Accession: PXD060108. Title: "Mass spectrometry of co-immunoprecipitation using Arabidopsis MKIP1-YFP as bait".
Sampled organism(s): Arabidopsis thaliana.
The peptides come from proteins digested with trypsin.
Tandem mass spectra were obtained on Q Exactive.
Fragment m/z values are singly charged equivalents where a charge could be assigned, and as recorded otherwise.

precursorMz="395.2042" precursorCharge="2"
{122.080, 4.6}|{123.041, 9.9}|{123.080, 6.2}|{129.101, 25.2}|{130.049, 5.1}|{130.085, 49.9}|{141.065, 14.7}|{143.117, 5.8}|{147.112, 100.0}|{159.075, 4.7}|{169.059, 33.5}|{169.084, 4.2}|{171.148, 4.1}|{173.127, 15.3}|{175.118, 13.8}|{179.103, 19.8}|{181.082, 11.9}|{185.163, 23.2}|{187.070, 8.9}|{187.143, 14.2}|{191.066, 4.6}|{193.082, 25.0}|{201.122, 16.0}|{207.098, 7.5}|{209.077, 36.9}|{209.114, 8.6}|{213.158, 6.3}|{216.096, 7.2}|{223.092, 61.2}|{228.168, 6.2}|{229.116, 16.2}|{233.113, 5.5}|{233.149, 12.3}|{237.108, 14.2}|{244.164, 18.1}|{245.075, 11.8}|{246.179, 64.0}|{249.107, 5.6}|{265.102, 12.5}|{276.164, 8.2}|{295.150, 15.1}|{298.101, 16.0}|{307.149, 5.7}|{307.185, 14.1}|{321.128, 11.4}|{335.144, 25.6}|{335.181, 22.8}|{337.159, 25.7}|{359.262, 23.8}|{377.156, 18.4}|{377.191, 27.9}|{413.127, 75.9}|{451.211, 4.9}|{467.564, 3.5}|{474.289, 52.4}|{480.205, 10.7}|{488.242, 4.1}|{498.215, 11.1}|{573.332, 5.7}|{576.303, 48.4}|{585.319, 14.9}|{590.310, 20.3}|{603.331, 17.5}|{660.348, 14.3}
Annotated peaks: {"129.101": "y1-H2O", "130.085": "y1-NH3", "147.112": "y1", "159.075": "a2", "169.059": "b2-H2O", "187.070": "b2", "228.168": "y2-H2O", "246.179": "y2", "298.101": "b3-H2O", "359.262": "y3", "413.127": "b4-H2O", "474.289": "y4", "585.319": "y5-H2O", "603.331": "y5", "660.348": "y6"}
Best match: EGEDLVK - 0.99
Modified residues: none; Precursor error: +2.8 ppm; Intensity explained: 42%; Backbone bonds with an ion: 6 of 6; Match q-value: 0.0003; Neutral mass: 788.394 Da